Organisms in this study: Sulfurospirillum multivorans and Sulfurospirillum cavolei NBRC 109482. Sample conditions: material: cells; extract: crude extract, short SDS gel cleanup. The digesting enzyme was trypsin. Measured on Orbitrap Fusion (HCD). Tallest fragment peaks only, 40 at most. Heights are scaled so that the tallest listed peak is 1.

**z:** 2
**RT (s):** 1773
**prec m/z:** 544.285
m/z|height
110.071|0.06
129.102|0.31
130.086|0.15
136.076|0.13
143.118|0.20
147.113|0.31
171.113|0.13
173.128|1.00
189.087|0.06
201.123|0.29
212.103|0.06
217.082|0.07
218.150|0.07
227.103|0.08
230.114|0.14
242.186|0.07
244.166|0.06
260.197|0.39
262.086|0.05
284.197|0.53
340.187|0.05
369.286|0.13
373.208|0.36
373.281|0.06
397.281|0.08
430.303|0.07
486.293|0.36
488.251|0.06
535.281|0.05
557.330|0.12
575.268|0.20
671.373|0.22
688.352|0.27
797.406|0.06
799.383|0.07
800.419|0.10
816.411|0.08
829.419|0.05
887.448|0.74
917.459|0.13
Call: GLTQISDPEK
Assignment confidence: confident
Explained intensity: 31%
Backbone bonds with an ion: 6 of 9
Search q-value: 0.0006
Observed mass: 1086.555 Da
Peak identities: y1-H2O (129.102); y1-NH3 (130.086); a2 (143.118); y1 (147.113); b2 (171.113); a3 (244.166); y3 (373.208); precursor-H2O 2+ (535.281); y5 (575.268); y6 (688.352); y7-NH3 (799.383); y7 (816.411); y8 (917.459)
Probably mixed in: SLSENAPELK, 2+, precursor 544.29. Ions: b2 (201.123); y2 (260.197); y4 (486.293); y5 (557.330); y6 (671.373); y7 (800.419); y8 (887.448)